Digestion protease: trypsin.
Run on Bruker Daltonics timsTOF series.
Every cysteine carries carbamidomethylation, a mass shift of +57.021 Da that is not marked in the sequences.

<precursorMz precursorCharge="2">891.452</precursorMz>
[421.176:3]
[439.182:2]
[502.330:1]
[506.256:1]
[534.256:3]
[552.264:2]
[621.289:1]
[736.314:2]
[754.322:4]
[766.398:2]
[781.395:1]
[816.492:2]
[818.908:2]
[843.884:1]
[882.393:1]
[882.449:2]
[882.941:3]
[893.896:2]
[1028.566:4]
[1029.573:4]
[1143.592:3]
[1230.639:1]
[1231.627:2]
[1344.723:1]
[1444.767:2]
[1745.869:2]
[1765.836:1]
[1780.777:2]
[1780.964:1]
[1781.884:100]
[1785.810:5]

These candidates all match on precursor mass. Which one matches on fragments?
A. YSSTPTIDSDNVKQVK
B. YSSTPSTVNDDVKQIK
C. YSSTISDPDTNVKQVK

C: YSSTISDPDTNVKQVK. How many b and y ions does each candidate match? 4 for A, 3 for B and 10 for C.

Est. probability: 0.99
Marked peaks: 502.330 y4, 816.492 y7, 1028.566 y9, 1143.592 y10, 1230.639 y11, 1444.767 y13, 766.398 y14++, 439.182 b4, 552.264 b5, 754.322 b7, 421.176 b4-H2O, 534.256 b5-H2O, 621.289 b6-H2O, 736.314 b7-H2O, 882.449 parent-H2O++, 882.941 parent-NH3++, 1781.884 parent, 1029.573 y9 isotope